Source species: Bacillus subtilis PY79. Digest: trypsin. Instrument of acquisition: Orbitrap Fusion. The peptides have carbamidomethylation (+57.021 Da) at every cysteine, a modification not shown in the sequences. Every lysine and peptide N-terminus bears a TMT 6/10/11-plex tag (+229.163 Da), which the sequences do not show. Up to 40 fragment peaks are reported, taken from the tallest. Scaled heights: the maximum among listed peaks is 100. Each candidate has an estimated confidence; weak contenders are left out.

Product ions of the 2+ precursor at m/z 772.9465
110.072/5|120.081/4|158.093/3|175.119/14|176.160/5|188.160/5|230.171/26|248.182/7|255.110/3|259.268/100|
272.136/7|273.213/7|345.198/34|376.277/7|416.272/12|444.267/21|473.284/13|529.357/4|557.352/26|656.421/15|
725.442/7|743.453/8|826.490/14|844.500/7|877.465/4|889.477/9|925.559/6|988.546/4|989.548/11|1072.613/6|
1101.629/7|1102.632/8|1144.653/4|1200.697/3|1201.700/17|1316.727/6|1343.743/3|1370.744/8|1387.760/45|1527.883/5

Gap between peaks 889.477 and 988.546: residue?
Gap 99.069: valine (V), residue mass 99.068.

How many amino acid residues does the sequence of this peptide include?
12 residues.

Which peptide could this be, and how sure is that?
DVLVSTVEALNR
Posterior probability: 99%

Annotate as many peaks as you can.
158.093 -> y1-NH3 | 175.119 -> y1 | 230.171 -> cleaved tag | 272.136 -> y2-NH3 | 345.198 -> b1 | 416.272 -> a2 | 444.267 -> b2 | 473.284 -> y4 | 529.357 -> a3 | 557.352 -> b3 | 656.421 -> b4 | 725.442 -> b5-H2O | 743.453 -> b5 | 826.490 -> b6-H2O | 844.500 -> b6 | 889.477 -> y8 | 925.559 -> b7-H2O | 988.546 -> y9 | 1072.613 -> b8 | 1101.629 -> y10 | 1102.632 -> y10 13C | 1200.697 -> y11